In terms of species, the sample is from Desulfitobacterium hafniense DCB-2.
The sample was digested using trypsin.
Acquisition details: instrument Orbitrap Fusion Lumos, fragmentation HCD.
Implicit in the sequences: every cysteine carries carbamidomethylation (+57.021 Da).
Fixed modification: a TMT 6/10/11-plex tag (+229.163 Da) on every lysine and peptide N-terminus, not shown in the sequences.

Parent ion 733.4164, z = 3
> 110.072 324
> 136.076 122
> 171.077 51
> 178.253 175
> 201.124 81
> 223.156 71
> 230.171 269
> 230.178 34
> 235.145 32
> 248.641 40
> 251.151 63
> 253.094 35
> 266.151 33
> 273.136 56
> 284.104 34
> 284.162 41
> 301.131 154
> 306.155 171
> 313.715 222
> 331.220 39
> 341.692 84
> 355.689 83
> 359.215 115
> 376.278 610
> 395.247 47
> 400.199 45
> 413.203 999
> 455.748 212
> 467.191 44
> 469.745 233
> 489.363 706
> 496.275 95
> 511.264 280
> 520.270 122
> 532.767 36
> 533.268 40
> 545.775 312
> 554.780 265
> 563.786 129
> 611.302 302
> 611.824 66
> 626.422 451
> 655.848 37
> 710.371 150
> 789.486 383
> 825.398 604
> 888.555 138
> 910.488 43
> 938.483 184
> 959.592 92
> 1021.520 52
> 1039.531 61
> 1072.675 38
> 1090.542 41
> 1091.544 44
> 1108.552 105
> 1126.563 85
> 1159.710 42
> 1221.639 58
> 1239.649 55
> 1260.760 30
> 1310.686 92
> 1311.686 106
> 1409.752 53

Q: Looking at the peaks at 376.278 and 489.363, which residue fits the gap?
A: The spacing of 113.085 matches leucine or isoleucine (L/I), whose residue mass is 113.084.

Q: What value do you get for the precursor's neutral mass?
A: Neutral mass: 2197.227 Da; formula: (m/z − 1.00728) × 3.

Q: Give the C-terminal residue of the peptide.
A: Lysine (K)

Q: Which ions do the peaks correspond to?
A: 110.072 is immonium H | 136.076 is immonium Y | 201.124 is int(SL) | 223.156 is int(HL-CO) | 230.171 is tag ion | 248.641 is b2^2 | 251.151 is int(HL) | 253.094 is int(HD) | 273.136 is int(YH-CO) | 301.131 is int(YH) | 306.155 is b3^2 | 313.715 is y3^2 | 331.220 is a1 | 355.689 is b4^2 | 359.215 is b1 | 376.278 is y1 | 395.247 is y4^2 | 400.199 is int(VYH) | 413.203 is b5^2 | 467.191 is int(HDVD) | 469.745 is b6^2 | 489.363 is y2 | 496.275 is b2 | 511.264 is b7-H2O^2 | 520.270 is b7^2 | 554.780 is b8-H2O^2 | 563.786 is b8^2 | 611.302 is b3 | 626.422 is y3 | 655.848 is b10^2 | 710.371 is b4 | 789.486 is y4 | 825.398 is b5 | 888.555 is y5 | 910.488 is a6 | 938.483 is b6 | 959.592 is y6 | 1021.520 is b7-H2O | 1039.531 is b7 | 1072.675 is y7 | 1108.552 is b8-H2O | 1126.563 is b8 | 1159.710 is y8 | 1221.639 is b9-H2O | 1239.649 is b9 | 1260.760 is y9 | 1310.686 is b10 | 1311.686 is b10 M+1 | 1409.752 is b11

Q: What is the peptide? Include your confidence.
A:
1) EHDVDITSLAVYHLK 0.99

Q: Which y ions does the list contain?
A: y1, y2, y3, y4, y5, y6, y7, y8 and y9.

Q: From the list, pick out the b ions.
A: b1, b2, b3, b4, b5, b6, b7, b8, b9, b10 and b11.

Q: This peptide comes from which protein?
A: CBS domain containing protein (Dhaf_4941, B8G0J8), residues 163 to 177.